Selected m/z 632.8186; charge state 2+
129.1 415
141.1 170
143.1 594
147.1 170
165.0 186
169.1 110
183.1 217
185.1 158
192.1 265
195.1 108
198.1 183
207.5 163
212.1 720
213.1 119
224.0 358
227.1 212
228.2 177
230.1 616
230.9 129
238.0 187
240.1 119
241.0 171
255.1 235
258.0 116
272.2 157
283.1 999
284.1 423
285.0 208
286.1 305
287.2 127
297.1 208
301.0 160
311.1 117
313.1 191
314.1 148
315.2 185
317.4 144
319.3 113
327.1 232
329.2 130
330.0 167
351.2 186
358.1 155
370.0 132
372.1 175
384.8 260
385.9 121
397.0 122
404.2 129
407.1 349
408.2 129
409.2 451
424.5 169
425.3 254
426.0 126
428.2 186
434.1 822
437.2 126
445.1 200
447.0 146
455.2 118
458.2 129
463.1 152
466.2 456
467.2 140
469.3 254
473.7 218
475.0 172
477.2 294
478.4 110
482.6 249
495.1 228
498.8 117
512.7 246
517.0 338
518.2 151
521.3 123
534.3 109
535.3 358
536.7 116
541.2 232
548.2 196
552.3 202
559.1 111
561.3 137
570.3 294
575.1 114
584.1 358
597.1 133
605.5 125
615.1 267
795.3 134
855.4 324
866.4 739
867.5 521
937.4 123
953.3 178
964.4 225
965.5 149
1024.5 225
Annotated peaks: 147.1 y1+, 372.1 y3+, 867.5 y7+, 964.4 y8+, 143.1 b2+, 230.1 b3+, 301.0 b4+, 469.3 b6+, 129.1 y1-H2O+, 570.3 y5-H3PO4+, 866.4 y8-H3PO4+, 937.4 y9-H3PO4+, 1024.5 y10-H3PO4+, 212.1 b3-H2O+, 283.1 b4-H2O+, 434.1 y8-H3PO4++ or y7++, 584.1 prec-H3PO4++, 965.5 y8+ isotope
Assignment: AASAPAKES[Phospho]PKK - 99%
PTMs: phosphorylation on S9 | Calculated mass: 1263.6224 Da | Error: +0.2 ppm | Matched intensity: 33% | Cleavages seen: 7 of 11 | From protein: Treacle protein (Tcof1, O08784) | Location: 786-797 | Residues whose order the peaks leave open: K7-S9, P10-K11

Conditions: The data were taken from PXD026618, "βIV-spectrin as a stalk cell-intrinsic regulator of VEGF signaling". Sampled organism(s): Mus musculus. Experimental condition: material: endothelial cells; extract: phosphopeptide enrichment, Fe-NTA. Recorded on Orbitrap Fusion Lumos. MS2 resolution: low (0.5 m/z tolerance).